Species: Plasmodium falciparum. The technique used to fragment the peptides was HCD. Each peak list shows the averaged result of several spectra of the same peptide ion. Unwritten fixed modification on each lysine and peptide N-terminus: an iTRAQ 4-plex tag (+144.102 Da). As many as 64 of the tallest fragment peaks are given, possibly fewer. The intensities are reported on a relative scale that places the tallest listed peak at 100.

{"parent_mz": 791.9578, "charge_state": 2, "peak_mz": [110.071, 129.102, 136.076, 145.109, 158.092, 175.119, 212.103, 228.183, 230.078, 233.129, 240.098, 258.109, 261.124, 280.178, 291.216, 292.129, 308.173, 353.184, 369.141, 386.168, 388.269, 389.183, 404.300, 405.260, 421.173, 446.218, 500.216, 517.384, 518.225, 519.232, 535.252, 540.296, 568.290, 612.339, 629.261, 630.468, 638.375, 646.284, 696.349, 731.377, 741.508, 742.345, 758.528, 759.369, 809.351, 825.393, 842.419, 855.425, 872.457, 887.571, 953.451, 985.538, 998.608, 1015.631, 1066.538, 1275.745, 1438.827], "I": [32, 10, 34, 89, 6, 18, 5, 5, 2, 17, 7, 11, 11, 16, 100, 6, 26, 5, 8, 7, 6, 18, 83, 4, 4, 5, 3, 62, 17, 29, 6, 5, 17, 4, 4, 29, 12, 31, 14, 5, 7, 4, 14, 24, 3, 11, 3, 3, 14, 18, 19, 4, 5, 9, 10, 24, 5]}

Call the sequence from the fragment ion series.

The neutral mass calculated from the precursor m/z 791.9578 and charge 2+ is 1581.901 Da.

The y series is read from the C-terminus and starts from water plus a proton (19.018):
y1 291.216: +272.198 = K(+144.10)
y2 404.300: +113.084 = L/I
y3 517.384: +113.084 = L/I
y4 630.468: +113.084 = L/I
y5 758.528: +128.060 = Q
y6 887.571: +129.043 = E
y7 1015.631: +128.060 = Q
y9 1275.745: +260.114 = a gap that may be L/I + M(+15.99), or P + Y (this step gives no order)
MH+ exceeds the last y ion by 307.16, corresponding to Y with the terminal +144.10

Reading from the N-terminal end, the b series starts at a proton (1.007):
b1 308.173: +307.166 = Y with the terminal +144.10
b3 568.290: +260.117 = a gap that may be L/I + M(+15.99), or P + Y (this step gives no order)
b4 696.349: +128.059 = Q
b5 825.393: +129.044 = E
b6 953.451: +128.058 = Q
b7 1066.538: +113.087 = L/I
What is left from the last b ion to MH+ less water: 498.36 = a gap, left open

The steps fix Y<gap 260.117>QEQLLLK, where a mass stands for residues that they leave open. I and L are not distinguished.

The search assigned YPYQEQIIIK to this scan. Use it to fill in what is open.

260.117 = PY (calculated 260.116)
The whole peptide comes to 1581.901 Da, against 1581.901 measured.

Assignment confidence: 99%
Annotated peaks: 291.216 (y1) | 404.300 (y2) | 517.384 (y3) | 630.468 (y4) | 758.528 (y5) | 887.571 (y6) | 1015.631 (y7) | 1275.745 (y9) | 638.375 (y9 2+) | 308.173 (b1) | 568.290 (b3) | 696.349 (b4) | 825.393 (b5) | 953.451 (b6) | 1066.538 (b7) | 741.508 (y5-NH3) | 998.608 (y7-NH3) | 280.178 (a1) | 540.296 (a3) | 233.129 (internal PY-CO) | 240.098 (internal QE-H2O) | 258.109 (internal QE) | 261.124 (internal PY) | 292.129 (internal YQ) | 386.168 (internal QEQ) | 389.183 (internal PYQ) | 421.173 (internal YQE) | 518.225 (internal PYQE) | 646.284 (internal PYQEQ) | 759.369 (internal PYQEQI) | 136.076 (immonium Y) | 145.109 (intact tag)